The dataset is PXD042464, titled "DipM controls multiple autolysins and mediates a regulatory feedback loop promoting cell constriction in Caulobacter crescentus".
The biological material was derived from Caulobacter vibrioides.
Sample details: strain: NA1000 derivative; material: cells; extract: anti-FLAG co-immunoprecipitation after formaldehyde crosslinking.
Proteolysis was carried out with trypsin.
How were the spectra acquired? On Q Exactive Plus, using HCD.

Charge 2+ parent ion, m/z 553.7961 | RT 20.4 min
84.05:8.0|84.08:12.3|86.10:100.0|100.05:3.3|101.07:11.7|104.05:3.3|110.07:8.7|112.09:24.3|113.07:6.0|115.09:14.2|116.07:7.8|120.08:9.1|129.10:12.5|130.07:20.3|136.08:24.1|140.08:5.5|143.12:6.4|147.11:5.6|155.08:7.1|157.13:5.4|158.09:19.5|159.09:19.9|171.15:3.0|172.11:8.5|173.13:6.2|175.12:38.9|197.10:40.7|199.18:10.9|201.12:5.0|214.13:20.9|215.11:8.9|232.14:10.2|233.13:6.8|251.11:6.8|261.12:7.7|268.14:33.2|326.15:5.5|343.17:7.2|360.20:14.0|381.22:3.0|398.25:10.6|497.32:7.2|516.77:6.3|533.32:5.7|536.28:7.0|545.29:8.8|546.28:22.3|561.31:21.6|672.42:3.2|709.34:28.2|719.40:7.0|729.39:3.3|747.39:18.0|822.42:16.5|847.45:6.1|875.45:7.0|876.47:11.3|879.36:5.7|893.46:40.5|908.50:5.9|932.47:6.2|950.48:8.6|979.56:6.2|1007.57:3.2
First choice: GRALYWQGR (0.99)
Mass error: -0.4 ppm; Backbone bonds with an ion: 7 of 8; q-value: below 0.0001; Organism: Caulobacter vibrioides
What each peak is:
84.05,Q-NH3 immonium
86.10,L/I immonium
101.07,Q immonium
112.09,R-NH3 immonium
136.08,Y immonium
158.09,y1-NH3+
159.09,W immonium
175.12,y1+
197.10,b2-NH3+
214.13,b2+
215.11,y2-NH3+
232.14,y2+
268.14,b3-NH3+
343.17,y3-NH3+
360.20,y3+
381.22,b4-NH3+
398.25,b4+
516.77,y8-NH3++
533.32,a5+
545.29,parent-NH3++
546.28,y4+
561.31,b5+
709.34,y5+
719.40,a6+
729.39,b6-H2O+
747.39,b6+
822.42,y6+
847.45,a7+
875.45,b7+
893.46,y7+
932.47,b8+